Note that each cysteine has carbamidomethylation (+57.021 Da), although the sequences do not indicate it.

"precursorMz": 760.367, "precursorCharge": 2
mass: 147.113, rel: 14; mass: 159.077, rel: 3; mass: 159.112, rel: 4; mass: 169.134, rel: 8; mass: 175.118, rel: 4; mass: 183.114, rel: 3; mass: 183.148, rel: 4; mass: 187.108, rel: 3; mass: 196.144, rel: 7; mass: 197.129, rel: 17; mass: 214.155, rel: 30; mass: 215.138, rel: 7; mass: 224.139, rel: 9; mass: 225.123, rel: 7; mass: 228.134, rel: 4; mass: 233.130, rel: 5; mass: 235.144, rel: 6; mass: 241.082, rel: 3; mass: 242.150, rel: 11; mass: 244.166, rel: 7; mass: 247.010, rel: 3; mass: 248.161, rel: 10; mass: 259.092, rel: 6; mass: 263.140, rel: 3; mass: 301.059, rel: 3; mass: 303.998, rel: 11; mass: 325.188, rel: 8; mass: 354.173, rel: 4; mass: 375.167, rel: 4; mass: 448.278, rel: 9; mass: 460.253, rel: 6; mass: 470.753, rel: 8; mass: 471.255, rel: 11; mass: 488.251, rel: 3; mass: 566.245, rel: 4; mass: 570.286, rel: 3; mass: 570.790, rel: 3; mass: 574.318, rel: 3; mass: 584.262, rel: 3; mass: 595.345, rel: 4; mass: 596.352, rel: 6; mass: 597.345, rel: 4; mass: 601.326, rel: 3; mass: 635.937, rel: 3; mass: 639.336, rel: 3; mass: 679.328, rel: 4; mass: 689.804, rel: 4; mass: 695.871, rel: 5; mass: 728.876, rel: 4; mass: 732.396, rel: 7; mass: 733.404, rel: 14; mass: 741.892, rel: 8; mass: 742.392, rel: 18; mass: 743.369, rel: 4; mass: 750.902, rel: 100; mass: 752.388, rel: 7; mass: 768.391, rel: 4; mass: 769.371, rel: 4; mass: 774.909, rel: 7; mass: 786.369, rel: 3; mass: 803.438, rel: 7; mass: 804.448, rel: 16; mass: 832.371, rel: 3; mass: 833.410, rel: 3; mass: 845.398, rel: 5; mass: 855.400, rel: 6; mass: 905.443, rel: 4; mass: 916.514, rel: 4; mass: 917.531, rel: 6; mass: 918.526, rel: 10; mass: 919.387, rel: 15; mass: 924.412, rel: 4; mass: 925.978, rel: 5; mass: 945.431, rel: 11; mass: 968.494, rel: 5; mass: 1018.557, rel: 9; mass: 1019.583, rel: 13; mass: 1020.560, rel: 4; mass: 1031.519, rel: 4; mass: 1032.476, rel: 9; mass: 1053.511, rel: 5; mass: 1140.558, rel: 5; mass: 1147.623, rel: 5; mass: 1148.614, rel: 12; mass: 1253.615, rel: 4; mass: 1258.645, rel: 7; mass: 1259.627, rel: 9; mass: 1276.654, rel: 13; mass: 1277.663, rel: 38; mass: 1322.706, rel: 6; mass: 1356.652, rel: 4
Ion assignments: {"y1 +R": 175.118, "y6": 832.371, "y7 +S": 919.387, "y8 +I": 1032.476, "y10 +NL": 1259.627, "y11 +P": 1356.652, "b3 +YPN": 375.167, "b4 +L": 488.251, "b5 +I": 601.326, "y7-CH4SO": 855.400, "b7-H2O": 833.410, "a2": 233.130, "a4": 460.253}
Top hit: YPNLISYSYM(+15.99)PR (high, 90%)
Molecular formula: C70H102N16O20S
Matched intensity: 10%
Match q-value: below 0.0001
Source protein: Epoxide hydrolase 1 (EPHX1, A0A3Q1M9R4)
Position in protein: 472-483
Organism: Bos taurus
Observed mass: 1518.719 Da
Stretches of unproven order: Y7-P11

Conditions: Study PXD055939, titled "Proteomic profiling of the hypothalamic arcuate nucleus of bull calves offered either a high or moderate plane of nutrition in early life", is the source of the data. The sample material stems from Bos taurus. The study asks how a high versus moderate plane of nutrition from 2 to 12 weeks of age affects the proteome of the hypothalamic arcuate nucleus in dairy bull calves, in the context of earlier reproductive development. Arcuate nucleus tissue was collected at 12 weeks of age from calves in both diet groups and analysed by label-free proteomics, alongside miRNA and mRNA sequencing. The peptides come from proteins digested with trypsin. Spectra were acquired by HCD fragmentation; the instrument was Q Exactive HF.